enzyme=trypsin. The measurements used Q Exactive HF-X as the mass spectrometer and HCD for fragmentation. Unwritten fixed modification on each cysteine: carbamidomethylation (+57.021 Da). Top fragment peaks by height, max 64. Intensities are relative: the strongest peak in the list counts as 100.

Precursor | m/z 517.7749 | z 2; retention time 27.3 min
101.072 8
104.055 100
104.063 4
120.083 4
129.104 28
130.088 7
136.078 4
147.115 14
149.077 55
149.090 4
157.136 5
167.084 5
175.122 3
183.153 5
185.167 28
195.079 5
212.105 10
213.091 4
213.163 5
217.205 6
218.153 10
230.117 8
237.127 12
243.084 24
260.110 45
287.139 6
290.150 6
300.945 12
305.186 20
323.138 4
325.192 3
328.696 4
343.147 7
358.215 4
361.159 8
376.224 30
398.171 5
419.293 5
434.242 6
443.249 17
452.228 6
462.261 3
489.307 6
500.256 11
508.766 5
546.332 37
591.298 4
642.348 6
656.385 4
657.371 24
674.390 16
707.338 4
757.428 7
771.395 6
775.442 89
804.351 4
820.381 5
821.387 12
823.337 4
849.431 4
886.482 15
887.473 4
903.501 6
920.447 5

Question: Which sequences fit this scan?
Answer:
- MQTQGIASAK [99%]

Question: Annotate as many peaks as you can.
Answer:
m/z 101.07: Q immonium
m/z 104.06: M immonium
m/z 129.10: y1-H2O
m/z 130.09: y1-NH3
m/z 147.12: y1
m/z 212.11: QT-H2O internal
m/z 218.15: y2
m/z 230.12: QT internal
m/z 243.08: b2-NH3
m/z 260.11: b2
m/z 287.14: TQG internal
m/z 305.19: y3
m/z 328.70: y7-H2O 2+
m/z 343.15: b3-H2O
m/z 358.22: y4-H2O
m/z 361.16: b3
m/z 376.22: y4
m/z 443.25: y9-H2O 2+
m/z 489.31: y5
m/z 508.77: parent-H2O 2+
m/z 546.33: y6
m/z 656.39: y7-H2O
m/z 657.37: y7-NH3
m/z 674.39: y7
m/z 757.43: y8-H2O
m/z 775.44: y8
m/z 886.48: y9-NH3
m/z 903.50: y9